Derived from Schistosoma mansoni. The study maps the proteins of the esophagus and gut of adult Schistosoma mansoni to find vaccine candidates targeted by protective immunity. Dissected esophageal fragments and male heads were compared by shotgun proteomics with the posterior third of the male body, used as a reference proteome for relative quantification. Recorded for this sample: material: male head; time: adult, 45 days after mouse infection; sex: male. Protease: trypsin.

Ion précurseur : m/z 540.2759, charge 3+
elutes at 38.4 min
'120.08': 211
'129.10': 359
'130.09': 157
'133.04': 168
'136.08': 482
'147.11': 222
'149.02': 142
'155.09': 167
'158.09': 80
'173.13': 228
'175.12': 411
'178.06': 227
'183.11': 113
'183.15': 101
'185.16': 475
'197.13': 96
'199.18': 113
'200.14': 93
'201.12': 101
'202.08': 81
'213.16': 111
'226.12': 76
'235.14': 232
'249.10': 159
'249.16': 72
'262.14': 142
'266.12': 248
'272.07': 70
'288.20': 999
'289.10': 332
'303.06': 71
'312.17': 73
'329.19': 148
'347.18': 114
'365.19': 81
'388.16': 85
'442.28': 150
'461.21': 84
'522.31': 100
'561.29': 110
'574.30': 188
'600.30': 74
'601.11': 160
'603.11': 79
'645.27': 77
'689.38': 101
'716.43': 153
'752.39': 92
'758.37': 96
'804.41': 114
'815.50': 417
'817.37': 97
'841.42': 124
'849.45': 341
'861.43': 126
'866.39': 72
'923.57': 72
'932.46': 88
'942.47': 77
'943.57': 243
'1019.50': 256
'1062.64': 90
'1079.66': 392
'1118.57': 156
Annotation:
  129.10 y1-H2O
  130.09 y1-NH3
  133.04 imm(C(cam))
  147.11 y1
  185.16 a2
  213.16 b2
  262.14 y2
  561.29 y5
  689.38 y6
  804.41 y7
  861.43 y8
  932.46 y9
  1019.50 y10
  1118.57 y11
Suggested sequence: VIC(cam)QVSAGDKADIDK (prob. 99%)
Mods: carbamidomethylation on C3 | Elemental formula: C67H115N19O25S | Share of listed intensity explained: 23% | From protein: Putative aldehyde dehydrogenase (G4VN20) | Position in protein: 66-80